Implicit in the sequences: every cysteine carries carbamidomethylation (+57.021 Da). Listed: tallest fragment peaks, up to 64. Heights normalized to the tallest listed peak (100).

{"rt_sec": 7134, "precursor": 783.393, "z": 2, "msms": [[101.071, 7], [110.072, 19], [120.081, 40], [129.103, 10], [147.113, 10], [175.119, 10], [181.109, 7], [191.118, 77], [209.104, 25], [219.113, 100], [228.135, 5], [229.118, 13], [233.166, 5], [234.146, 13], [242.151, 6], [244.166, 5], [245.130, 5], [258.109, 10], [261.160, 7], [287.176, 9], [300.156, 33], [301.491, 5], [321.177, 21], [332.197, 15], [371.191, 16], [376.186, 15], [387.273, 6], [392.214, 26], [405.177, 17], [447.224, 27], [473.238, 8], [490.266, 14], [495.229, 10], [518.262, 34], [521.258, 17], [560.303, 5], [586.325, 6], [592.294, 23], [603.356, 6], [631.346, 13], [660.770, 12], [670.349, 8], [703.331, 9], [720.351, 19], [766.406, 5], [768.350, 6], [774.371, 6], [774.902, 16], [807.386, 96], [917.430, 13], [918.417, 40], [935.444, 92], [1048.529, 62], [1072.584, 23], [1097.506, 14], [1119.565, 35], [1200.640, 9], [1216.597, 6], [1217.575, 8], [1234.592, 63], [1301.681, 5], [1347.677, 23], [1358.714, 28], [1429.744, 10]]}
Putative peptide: AFLDALQSQAEASSK
How sure: confident, 99%
Elemental formula: C67H108N18O25 | Monoisotopic mass: 1564.7733 Da | Explained intensity: 75% | Order not shown by the fragments: A1-F2
Fragment annotation:
- b2, 219.11
- y8, 807.39
- y9, 935.44
- a2, 191.12
- y12, 1234.59
- y10, 1048.53
- imm. F, 120.08
- y9-NH3, 918.42
- y11, 1119.57
- b5, 518.26
- int(LDA), 300.16
- b4, 447.22
- y4, 392.21
- y6, 592.29
- y13, 1347.68
- y3, 321.18
- y7, 720.35
- y5, 521.26
- int(FLD), 376.19
- b3, 332.20
- a5, 490.27
- int(LD), 229.12
- y2, 234.15
- y9-H2O, 917.43
- b6, 631.35
- y1, 147.11
- y1-H2O, 129.10
- y7-NH3, 703.33
- y12-NH3, 1217.58
- imm. Q, 101.07
- int(FL), 261.16
- int(LQ), 242.15
- int(FL-CO), 233.17

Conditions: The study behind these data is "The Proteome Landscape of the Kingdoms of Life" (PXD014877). Recorded for this sample: organism: Gallus gallus; fraction: high-pH fraction 7. Proteolysis was carried out with trypsin. Instrument = Q Exactive; fragmentation = HCD.